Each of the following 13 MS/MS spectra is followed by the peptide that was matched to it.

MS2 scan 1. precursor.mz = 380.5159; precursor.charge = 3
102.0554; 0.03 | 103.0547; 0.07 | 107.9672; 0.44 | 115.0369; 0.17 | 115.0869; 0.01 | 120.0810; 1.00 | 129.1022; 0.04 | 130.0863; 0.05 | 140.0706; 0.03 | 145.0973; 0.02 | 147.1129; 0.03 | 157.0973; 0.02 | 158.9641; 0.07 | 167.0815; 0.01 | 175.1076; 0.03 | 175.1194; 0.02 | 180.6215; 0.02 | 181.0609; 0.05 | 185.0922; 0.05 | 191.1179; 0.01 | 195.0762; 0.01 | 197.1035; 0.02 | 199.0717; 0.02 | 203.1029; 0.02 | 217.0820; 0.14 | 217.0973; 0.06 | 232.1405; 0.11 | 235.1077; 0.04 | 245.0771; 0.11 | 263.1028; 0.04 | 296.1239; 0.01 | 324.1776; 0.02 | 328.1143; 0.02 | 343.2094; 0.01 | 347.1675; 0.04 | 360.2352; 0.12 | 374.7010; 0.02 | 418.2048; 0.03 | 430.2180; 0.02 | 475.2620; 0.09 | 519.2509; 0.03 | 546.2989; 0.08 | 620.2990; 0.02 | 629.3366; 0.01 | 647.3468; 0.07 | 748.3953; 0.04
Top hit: FDETTADGRK
Probability correct: 99%
Intensity explained: 62% | Cleavages seen: 7 of 9
Identified fragments:
120.0810 imm(F)
217.0820 DE-CO internal
360.2352 y3
245.0771 DE internal
475.2620 y4
546.2989 y5
647.3468 y6
130.0863 y1-NH3
185.0922 TT-H2O internal
129.1022 y1-H2O
748.3953 y7
235.1077 a2
263.1028 b2
102.0554 imm(E)
147.1129 y1
175.1076 TT-CO internal
203.1029 TT internal
430.2180 y8-H2O++
324.1776 y6++
180.6215 y3++
374.7010 y7++
343.2094 y3-NH3
629.3366 y6-H2O

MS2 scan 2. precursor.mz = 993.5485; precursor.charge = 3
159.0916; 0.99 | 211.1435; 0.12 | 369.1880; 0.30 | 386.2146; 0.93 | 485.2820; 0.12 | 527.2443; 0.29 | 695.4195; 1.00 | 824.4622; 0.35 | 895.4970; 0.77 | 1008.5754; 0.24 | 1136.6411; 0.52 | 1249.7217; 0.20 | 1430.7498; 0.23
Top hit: KLLDLYGTPSNIDIWLGAIAEPLVPGGR
Probability correct: 90%
Intensity explained: 100% | Cleavages seen: 9 of 27
Identified fragments:
695.4195 y7
159.0916 imm(W)
386.2146 y4
895.4970 y9
1136.6411 y12
824.4622 y8
369.1880 y4-NH3
527.2443 PSNID internal
1008.5754 y10
1430.7498 b13
1249.7217 y13
211.1435 PL internal
485.2820 y5

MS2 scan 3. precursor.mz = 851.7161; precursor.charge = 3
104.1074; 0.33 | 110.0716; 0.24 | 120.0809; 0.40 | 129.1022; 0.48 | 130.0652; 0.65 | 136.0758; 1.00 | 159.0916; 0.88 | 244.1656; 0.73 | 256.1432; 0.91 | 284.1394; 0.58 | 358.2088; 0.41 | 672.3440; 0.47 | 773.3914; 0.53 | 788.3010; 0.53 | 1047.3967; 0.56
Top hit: ENMHFEVC(+57.02)PWSSYLTGAWNPK
Probability correct: 90%
Intensity explained: 89% | Cleavages seen: 6 of 20
Identified fragments:
136.0758 imm(Y)
256.1432 PW-CO internal
159.0916 imm(W)
244.1656 y2
284.1394 PW internal
1047.3967 b8
773.3914 y7
788.3010 b6
129.1022 y1-H2O
672.3440 y6
358.2088 y3
120.0809 imm(F)
110.0716 imm(H)

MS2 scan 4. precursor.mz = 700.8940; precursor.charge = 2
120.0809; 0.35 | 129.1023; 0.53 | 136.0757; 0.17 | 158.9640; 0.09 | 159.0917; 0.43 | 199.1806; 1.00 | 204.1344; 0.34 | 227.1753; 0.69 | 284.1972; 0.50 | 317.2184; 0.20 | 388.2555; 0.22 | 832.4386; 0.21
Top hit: ILGVWDTEVALGK
Probability correct: 99%
Intensity explained: 87% | Cleavages seen: 6 of 12
Identified fragments:
199.1806 a2
227.1753 b2
129.1023 y1-H2O
284.1972 b3
159.0917 imm(W)
204.1344 y2
388.2555 y4
832.4386 y8
317.2184 y3

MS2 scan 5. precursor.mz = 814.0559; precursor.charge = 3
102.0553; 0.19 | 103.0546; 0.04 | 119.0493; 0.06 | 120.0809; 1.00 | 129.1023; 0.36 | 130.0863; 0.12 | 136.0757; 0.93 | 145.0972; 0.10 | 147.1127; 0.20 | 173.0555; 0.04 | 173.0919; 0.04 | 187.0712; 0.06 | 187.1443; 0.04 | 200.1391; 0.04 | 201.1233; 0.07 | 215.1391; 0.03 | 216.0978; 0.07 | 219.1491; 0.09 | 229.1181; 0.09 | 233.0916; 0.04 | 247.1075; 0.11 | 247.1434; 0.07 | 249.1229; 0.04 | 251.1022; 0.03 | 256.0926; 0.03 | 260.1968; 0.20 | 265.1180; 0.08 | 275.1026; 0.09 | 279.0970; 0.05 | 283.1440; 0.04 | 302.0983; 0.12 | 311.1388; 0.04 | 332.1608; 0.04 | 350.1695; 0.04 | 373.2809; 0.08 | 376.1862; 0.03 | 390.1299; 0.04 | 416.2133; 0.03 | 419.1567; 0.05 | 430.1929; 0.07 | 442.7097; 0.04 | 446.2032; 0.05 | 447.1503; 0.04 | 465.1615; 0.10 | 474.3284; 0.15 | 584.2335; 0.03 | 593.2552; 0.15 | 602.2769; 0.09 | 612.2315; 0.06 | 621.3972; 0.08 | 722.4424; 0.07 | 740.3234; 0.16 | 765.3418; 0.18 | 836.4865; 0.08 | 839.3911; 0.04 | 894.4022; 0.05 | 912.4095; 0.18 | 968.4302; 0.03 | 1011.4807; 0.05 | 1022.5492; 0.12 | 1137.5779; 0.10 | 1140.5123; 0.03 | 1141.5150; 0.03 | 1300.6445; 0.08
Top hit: TAKDGEYFVEYDGENTFTILK
Probability correct: 99%
Intensity explained: 84% | Cleavages seen: 16 of 20
Identified fragments:
120.0809 imm(F)
136.0757 imm(Y)
129.1023 y1-H2O
147.1127 y1
260.1968 y2
102.0553 imm(E)
765.3418 b7
912.4095 b8
474.3284 y4
130.0863 y1-NH3
1022.5492 y9
302.0983 DGE internal
465.1615 DGEY internal
1137.5779 y10
145.0972 a2
219.1491 FV-CO internal
229.1181 VE internal
602.2769 b6
621.3972 y5
836.4865 y7
373.2809 y3
1300.6445 y11
216.0978 NT internal
247.1434 FV internal
722.4424 y6
430.1929 KDGE internal
201.1233 VE-CO internal
187.0712 GE internal
1011.4807 b9
279.0970 YD internal
894.4022 b8-H2O
173.0919 b2
311.1388 YF internal
350.1695 TFT internal
173.0555 DG internal
332.1608 TFT-H2O internal
200.1391 AK internal
283.1440 YF-CO internal
187.1443 y3++
249.1229 TF internal
215.1391 TI internal
251.1022 YD-CO internal
1141.5150 b10 isotope
1140.5123 b10
376.1862 FVE internal
416.2133 b4

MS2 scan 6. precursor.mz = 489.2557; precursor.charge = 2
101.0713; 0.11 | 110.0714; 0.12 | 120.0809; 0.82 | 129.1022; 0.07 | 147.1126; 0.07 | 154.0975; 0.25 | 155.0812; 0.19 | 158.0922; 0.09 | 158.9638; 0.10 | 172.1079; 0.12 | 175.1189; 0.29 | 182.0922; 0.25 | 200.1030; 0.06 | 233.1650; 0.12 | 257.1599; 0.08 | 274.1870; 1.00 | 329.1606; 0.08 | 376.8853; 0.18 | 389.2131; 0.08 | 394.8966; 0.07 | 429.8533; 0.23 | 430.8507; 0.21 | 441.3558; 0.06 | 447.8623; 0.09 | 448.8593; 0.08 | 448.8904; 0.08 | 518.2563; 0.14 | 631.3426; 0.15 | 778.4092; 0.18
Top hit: QAFLEDVR
Probability correct: 99%
Intensity explained: 64% | Cleavages seen: 6 of 7
Identified fragments:
274.1870 y2
120.0809 imm(F)
175.1189 y1
182.0922 b2-H2O
778.4092 y6
631.3426 y5
518.2563 y4
172.1079 a2
101.0713 a1
158.0922 y1-NH3
257.1599 y2-NH3
329.1606 b3-H2O
389.2131 y3
200.1030 b2

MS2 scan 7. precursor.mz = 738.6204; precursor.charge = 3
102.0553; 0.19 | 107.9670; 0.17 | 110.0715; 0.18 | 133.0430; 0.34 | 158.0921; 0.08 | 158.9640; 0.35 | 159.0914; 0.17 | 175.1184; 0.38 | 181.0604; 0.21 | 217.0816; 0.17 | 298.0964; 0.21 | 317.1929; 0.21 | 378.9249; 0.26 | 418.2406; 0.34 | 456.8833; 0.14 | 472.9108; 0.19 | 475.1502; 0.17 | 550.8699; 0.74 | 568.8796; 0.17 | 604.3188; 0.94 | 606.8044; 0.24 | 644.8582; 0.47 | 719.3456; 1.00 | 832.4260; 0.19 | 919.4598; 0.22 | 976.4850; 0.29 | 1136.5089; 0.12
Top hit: EDTM(+15.99)C(+57.02)HC(+57.02)QC(+57.02)GSIDWTAAR
Probability correct: 99%
Intensity explained: 64% | Cleavages seen: 9 of 17
Identified fragments:
719.3456 y6
604.3188 y5
175.1184 y1
418.2406 y4
133.0430 imm(C(cam))
976.4850 y9
919.4598 y8
298.0964 C(+57.02)H internal
317.1929 y3
102.0553 a1
832.4260 y7
110.0715 imm(H)
159.0914 imm(W)
475.1502 b4-H2O
217.0816 a2
1136.5089 y10
158.0921 y1-NH3

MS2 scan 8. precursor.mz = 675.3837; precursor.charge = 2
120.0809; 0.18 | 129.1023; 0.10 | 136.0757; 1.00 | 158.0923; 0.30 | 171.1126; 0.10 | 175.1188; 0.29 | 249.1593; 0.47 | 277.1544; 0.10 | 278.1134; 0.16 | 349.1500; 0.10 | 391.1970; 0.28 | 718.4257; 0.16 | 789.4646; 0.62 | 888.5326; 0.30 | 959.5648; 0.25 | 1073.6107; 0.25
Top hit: LYNAVAVLLSMR
Probability correct: 99%
Intensity explained: 94% | Cleavages seen: 6 of 11
Identified fragments:
136.0757 imm(Y)
789.4646 y7
249.1593 a2
888.5326 y8
158.0923 y1-NH3
175.1188 y1
391.1970 b3
1073.6107 y10
959.5648 y9
278.1134 YN internal
718.4257 y6
277.1544 b2
171.1126 AV internal
349.1500 YNA internal

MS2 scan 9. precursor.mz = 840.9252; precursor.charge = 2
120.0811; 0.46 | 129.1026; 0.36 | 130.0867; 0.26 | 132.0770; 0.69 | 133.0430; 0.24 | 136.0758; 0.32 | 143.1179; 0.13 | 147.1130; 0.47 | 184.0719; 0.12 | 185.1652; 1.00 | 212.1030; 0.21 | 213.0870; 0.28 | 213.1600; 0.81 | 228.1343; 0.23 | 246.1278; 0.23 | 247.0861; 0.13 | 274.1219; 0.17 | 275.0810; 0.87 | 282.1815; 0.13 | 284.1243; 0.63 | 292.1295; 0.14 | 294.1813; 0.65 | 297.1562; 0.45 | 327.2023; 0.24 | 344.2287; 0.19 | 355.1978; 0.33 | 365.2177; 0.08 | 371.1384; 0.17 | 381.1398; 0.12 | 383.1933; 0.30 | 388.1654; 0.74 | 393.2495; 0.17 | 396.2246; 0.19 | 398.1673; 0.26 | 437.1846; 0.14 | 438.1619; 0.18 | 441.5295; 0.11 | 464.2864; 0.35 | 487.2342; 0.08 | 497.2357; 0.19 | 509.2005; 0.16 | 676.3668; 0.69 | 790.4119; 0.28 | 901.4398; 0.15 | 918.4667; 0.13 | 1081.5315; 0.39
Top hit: VLNC(+57.02)LYQNPDAVFK
Probability correct: 99%
Intensity explained: 78% | Cleavages seen: 11 of 13
Identified fragments:
185.1652 a2
275.0810 NC(+57.02) internal
213.1600 b2
388.1654 LNC(+57.02) internal
676.3668 y6
294.1813 y2
284.1243 PDA internal
147.1130 y1
120.0811 imm(F)
1081.5315 y9
129.1026 y1-H2O
464.2864 y4
136.0758 imm(Y)
383.1933 PDAV internal
790.4119 y7
213.0870 PD internal
130.0867 y1-NH3
398.1673 NPDA internal
133.0430 imm(C(cam))
327.2023 b3
246.1278 C(+57.02)L-CO internal
228.1343 LN internal
212.1030 NP internal
393.2495 y3
274.1219 C(+57.02)L internal
901.4398 y8-NH3
292.1295 YQ internal
437.1846 C(+57.02)LY internal
247.0861 NC(+57.02)-CO internal
918.4667 y8
487.2342 b4

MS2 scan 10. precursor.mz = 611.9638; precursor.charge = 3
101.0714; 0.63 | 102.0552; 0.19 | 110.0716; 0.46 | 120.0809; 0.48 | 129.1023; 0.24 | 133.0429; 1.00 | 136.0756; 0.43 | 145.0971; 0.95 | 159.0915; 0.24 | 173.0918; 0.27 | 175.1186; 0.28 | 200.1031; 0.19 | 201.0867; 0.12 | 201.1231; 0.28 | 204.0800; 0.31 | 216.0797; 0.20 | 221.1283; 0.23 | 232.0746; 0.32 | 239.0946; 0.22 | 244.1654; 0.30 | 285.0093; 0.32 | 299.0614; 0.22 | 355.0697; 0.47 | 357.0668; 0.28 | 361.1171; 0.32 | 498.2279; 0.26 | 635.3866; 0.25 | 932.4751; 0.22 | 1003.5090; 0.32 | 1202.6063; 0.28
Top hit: TAC(+57.02)AEVAQAC(+57.02)HFLLSR
Probability correct: 90%
Intensity explained: 55% | Cleavages seen: 6 of 15
Identified fragments:
133.0429 imm(C(cam))
145.0971 a2
101.0714 imm(Q)
120.0809 imm(F)
110.0716 imm(H)
361.1171 C(+57.02)AE internal
1003.5090 y8
1202.6063 y10
175.1186 y1
173.0918 b2
635.3866 y5
932.4751 y7
102.0552 imm(E)

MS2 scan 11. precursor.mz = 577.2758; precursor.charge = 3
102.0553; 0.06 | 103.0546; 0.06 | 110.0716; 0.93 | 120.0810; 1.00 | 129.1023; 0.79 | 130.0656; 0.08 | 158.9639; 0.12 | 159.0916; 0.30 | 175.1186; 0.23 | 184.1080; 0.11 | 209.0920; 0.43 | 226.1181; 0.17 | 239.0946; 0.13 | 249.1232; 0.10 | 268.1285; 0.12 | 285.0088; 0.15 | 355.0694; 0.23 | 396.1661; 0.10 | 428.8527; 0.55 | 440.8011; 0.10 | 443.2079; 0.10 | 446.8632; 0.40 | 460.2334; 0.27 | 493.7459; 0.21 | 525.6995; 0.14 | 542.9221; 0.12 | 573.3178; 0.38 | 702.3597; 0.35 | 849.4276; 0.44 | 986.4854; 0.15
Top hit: NKEEGWHFELGPMR
Probability correct: 90%
Intensity explained: 55% | Cleavages seen: 6 of 13
Identified fragments:
120.0810 imm(F)
110.0716 imm(H)
849.4276 y7
573.3178 y5
702.3597 y6
159.0916 imm(W)
460.2334 y4
175.1186 y1
493.7459 y8++
226.1181 b2-NH3
986.4854 y8
443.2079 y4-NH3
102.0553 imm(E)

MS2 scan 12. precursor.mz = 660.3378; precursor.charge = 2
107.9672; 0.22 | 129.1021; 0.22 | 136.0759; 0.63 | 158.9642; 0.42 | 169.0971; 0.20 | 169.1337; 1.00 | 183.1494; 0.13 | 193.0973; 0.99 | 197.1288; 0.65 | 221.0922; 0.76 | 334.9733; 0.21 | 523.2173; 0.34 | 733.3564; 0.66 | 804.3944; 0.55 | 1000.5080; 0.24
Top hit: GYVPVAPIC(+57.02)TDK
Probability correct: 90%
Intensity explained: 87% | Cleavages seen: 5 of 11
Identified fragments:
169.1337 VP-CO internal
193.0973 a2
221.0922 b2
733.3564 y6
197.1288 VP internal
136.0759 imm(Y)
804.3944 y7
523.2173 y4
1000.5080 y9
129.1021 y1-H2O
169.0971 AP internal

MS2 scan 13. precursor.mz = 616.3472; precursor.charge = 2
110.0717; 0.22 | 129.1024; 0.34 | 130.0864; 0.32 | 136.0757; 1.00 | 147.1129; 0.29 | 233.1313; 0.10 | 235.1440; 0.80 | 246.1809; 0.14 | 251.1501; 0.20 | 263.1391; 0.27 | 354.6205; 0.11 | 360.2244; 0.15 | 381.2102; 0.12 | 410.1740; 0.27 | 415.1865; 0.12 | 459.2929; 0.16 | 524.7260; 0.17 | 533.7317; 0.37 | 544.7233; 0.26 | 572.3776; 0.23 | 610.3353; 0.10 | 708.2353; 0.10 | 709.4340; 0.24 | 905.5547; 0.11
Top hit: YVM(+15.99)IHLVNVK
Probability correct: 99%
Intensity explained: 76% | Cleavages seen: 8 of 9
Identified fragments:
136.0757 imm(Y)
235.1440 a2
129.1024 y1-H2O
130.0864 y1-NH3
147.1129 y1
263.1391 b2
410.1740 b3
709.4340 y6
572.3776 y5
110.0717 imm(H)
251.1501 IH internal
459.2929 y4
360.2244 y3
246.1809 y2
905.5547 y8-CH4SO

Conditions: The material is from Rattus norvegicus. For digestion, trypsin was used.